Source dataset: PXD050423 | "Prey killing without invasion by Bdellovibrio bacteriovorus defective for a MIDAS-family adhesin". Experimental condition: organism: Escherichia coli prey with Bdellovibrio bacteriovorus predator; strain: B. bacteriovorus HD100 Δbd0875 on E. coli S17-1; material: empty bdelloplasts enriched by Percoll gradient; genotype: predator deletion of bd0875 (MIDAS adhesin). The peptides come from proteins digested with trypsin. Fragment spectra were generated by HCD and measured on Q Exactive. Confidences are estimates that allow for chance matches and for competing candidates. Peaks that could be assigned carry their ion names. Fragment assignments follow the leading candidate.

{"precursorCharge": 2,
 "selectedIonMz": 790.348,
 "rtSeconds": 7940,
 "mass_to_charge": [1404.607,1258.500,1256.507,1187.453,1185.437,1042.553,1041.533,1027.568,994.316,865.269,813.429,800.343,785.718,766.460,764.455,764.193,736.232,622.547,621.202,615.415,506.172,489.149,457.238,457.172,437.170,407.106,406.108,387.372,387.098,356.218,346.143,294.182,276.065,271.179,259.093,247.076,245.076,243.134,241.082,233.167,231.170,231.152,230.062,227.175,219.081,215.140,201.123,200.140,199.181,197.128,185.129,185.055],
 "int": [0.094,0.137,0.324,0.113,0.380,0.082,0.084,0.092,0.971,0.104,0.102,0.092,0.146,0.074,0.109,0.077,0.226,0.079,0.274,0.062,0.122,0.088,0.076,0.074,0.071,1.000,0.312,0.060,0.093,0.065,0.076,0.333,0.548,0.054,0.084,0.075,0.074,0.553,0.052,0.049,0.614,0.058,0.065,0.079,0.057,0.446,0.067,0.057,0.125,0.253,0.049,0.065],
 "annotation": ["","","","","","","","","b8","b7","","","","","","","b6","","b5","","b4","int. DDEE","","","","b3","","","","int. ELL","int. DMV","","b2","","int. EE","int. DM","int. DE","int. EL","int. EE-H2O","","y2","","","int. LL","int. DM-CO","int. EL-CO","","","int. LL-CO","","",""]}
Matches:
1. C(cam)DMVDDEELLELV | 0.99
Molecular formula: C65H106N14O27S2
Calculated monoisotopic mass: 1578.6793 Da
Precursor neutral mass: 1578.681 Da